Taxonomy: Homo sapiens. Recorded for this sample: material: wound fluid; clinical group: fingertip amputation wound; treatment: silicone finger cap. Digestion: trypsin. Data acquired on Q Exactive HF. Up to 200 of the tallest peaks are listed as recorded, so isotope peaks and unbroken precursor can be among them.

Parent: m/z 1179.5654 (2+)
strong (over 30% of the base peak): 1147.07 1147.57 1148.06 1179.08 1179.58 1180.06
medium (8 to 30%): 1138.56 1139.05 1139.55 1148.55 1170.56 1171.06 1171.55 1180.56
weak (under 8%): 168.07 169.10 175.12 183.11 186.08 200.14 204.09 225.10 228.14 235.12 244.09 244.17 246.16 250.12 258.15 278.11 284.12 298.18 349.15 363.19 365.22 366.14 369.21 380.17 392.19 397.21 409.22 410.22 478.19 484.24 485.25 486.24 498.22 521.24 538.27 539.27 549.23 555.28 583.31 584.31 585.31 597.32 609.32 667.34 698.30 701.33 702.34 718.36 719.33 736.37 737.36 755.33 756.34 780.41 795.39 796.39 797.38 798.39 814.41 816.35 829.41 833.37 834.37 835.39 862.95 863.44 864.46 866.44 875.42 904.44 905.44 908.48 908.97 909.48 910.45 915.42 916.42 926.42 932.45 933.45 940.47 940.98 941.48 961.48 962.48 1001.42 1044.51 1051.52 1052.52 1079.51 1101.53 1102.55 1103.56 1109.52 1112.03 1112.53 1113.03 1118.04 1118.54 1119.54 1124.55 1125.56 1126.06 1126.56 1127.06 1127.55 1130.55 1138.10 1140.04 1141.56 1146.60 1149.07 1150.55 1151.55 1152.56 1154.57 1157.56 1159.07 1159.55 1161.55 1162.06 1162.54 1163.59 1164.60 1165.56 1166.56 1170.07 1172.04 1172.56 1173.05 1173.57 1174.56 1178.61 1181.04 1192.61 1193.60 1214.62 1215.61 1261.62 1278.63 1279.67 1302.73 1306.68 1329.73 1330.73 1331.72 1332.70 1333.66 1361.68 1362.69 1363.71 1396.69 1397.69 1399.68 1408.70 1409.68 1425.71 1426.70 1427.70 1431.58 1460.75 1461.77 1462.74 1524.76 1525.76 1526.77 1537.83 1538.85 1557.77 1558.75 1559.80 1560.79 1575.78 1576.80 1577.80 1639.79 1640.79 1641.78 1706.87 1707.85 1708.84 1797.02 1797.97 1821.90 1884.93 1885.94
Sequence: NYAEAK[Acetyl]DVFLGM[Oxidation]FLYEYAR (probable, 85%); alternatively [Acetyl]-NYAEAKDVFLGM[Oxidation]FLYEYAR (unlikely, 5%)
Localization is not certain.
Molecular formula: C110H156N24O32S; Calculated monoisotopic mass: 2357.1038 Da; Precursor mass error: +5.3 ppm; Taxon: Homo sapiens; Measured neutral mass: 2357.116 Da
Annotated peaks under the best match:
y1	175.12
y2	246.16
y3	409.22
y4	538.27
y5	701.33
y6	814.41
y7	961.48
y10	1278.63
y11	1425.71
y12	1524.76
y13	1639.79
b2	278.11
b3	349.15
b4	478.19
b5	549.23
b6	719.33
b14++	829.41
y3-NH3	392.19
y4-NH3	521.24
y6-H2O	796.39
y6-NH3	797.38
y8-CH4SO	1044.51
y9-CH4SO	1101.53
y10-CH4SO	1214.62
y10-NH3	1261.62
y11-CH4SO	1361.68
y12-CH4SO	1460.75
y13-CH4SO	1575.78
y15-NH3++	932.45
b7-H2O	816.35
b8-H2O	915.42
b14-NH3	1640.79
a2	250.12
prec-CH4SO++	1147.57
prec-H2O++	1170.56
y3 13C	410.22
y4 13C	539.27
y6-NH3 13C	798.39
b8-H2O 13C	916.42
y7 13C	962.48
prec-CH4SO++ 13C	1148.06
prec-H2O++ 13C	1171.06
prec-H2O++ 13C2	1171.55
y10-CH4SO 13C	1215.61
y11-CH4SO 13C	1362.69
y11 13C	1426.70
y11 13C2	1427.70
y12-CH4SO 13C	1461.77
y12 13C	1525.76
y12 13C2	1526.77